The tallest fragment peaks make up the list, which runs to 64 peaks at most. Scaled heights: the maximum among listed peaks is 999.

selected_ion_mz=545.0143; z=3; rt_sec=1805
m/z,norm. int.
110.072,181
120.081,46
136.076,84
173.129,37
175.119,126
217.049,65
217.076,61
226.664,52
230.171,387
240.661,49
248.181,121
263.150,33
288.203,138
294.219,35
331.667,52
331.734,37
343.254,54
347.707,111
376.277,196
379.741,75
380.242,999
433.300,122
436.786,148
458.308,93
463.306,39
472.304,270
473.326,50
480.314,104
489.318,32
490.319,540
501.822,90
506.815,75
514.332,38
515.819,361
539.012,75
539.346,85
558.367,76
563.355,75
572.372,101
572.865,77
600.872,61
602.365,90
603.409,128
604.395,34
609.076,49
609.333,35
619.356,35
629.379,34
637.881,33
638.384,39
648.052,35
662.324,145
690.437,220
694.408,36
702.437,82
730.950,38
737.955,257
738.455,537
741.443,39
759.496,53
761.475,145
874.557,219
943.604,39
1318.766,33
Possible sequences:
- (+229.16)-K(+229.16)GDIASLGGK(+229.16): high, 99%
Modified residues: a TMT 6/10/11-plex tag on the N-terminus, a TMT 6/10/11-plex tag on K1 and a TMT 6/10/11-plex tag on K10
Formula: C64[13C]12H132N15[15N]3O20
Calculated mass: 1632.0179 Da
Error: +1.9 ppm
Matched intensity: 54%
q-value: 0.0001
Protein match: Protein canopy homolog 3 (Cnpy3, G3V828)
Position in protein: 299-308
Species: Rattus norvegicus
Order taken from the database: G2-D3
Fragment annotation: 380.242 (b3 2+), 490.319 (y3), 230.171 (whole tag), 515.819 (b6 2+), 472.304 (b5 2+), 690.437 (y5), 874.557 (y7), 376.277 (y1), 436.786 (b4 2+), 761.475 (y6), 603.409 (y4), 433.300 (y2), 539.346 (precursor-NH3 3+), 539.012 (precursor-H2O 3+), 563.355 (b7-H2O 2+), 506.815 (b6-H2O 2+), 600.872 (b8 2+), 943.604 (b5), 294.219 (b1 2+), 629.379 (b9 2+)

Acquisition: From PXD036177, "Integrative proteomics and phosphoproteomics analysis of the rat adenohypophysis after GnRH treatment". The specimen is from Rattus norvegicus. The sample: material: adenohypophysis; multiplexed conditions: negative control and GnRH (gonadorelin) treated. Digested with trypsin. The instrument in this experiment was Q Exactive HF; ions were fragmented by HCD.